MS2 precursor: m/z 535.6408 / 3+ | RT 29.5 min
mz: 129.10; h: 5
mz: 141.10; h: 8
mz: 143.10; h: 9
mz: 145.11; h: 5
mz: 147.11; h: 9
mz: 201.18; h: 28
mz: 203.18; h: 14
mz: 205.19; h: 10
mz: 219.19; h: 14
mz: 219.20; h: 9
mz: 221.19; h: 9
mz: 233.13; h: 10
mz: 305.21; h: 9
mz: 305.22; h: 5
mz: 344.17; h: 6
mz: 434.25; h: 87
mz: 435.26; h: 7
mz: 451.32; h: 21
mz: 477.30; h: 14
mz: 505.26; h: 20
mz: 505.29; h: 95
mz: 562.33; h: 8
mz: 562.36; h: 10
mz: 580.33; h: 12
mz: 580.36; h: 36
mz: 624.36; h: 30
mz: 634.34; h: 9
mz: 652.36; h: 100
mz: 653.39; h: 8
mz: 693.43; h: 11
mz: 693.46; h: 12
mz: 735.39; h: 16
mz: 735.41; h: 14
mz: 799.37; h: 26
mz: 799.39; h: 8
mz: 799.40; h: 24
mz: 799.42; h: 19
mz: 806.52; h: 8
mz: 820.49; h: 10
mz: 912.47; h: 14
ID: [+304.2054]-EAFM[+15.9949]IIEK[+304.2054] - 0.99
Modifications: an iTRAQ 8-plex tag on the N-terminus, oxidation on M4 and an iTRAQ 8-plex tag on K8; Molecular formula: C59[13C]14H121N15[15N]2O20S; Calculated monoisotopic mass: 1603.9105 Da; Backbone bonds with an ion: 7 of 7; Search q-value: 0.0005; Order not shown by the fragments: none
Peak identities: 305.21 [tag ion] | 434.25 [b_1] | 451.32 [y_1] | 477.30 [y_5 2+] | 505.29 [b_2] | 562.36 [y_2-H2O] | 580.36 [y_2] | 624.36 [a_3] | 634.34 [b_3-H2O] | 652.36 [b_3] | 693.43 [y_3] | 735.39 [b_4-CH4SO] | 799.40 [b_4] | 806.52 [y_4] | 912.47 [b_5]

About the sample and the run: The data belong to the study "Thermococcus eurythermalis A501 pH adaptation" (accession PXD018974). The sample derives from Thermococcus eurythermalis. Sample details: strain: A501; material: cells; medium: Thermococcales rich medium; time: mid-exponential phase; mixed conditions: pH 4, pH 7 (control), pH 9; genome: CP008887-CP008888. Digestion of the proteins employed trypsin. Tandem mass spectra were obtained on TripleTOF 5600.